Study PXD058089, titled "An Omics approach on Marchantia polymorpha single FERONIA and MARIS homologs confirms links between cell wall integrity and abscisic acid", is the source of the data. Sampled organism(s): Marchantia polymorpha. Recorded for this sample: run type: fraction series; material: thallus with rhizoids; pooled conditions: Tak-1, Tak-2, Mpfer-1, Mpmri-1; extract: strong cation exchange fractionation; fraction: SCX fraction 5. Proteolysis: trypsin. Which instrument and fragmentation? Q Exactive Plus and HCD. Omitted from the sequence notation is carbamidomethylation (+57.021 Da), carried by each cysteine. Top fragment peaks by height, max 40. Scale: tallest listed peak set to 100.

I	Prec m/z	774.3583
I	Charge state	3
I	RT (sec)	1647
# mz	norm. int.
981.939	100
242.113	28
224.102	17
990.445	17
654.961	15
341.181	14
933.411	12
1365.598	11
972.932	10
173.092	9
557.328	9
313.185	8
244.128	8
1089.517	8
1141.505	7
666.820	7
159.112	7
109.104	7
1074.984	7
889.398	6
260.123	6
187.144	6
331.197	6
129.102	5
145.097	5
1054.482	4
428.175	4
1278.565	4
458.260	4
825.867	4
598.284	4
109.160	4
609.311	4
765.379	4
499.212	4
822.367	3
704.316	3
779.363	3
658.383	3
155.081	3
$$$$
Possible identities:
1) ATSVPSQDAVSHSSSTSQSTNSR	90%
Modified residues: none
Calculated mass: 2320.0527 Da
Intensity explained: 61%
Backbone bonds with an ion: 10 of 22
Measured neutral mass: 2320.053 Da
Ion assignments: 779.363 -> y7+, 1054.482 -> y10+, 1141.505 -> y11+, 1278.565 -> y12+, 1365.598 -> y13+, 825.867 -> y16++, 933.411 -> y18++, 981.939 -> y19++, 1074.984 -> y21++, 173.092 -> b2+, 260.123 -> b3+, 972.932 -> y19-H2O++, 155.081 -> b2-H2O+, 242.113 -> b3-H2O+, 341.181 -> b4-H2O+, 145.097 -> a2+, 428.175 -> int(PSQD), 499.212 -> int(PSQDA), 598.284 -> int(PSQDAV)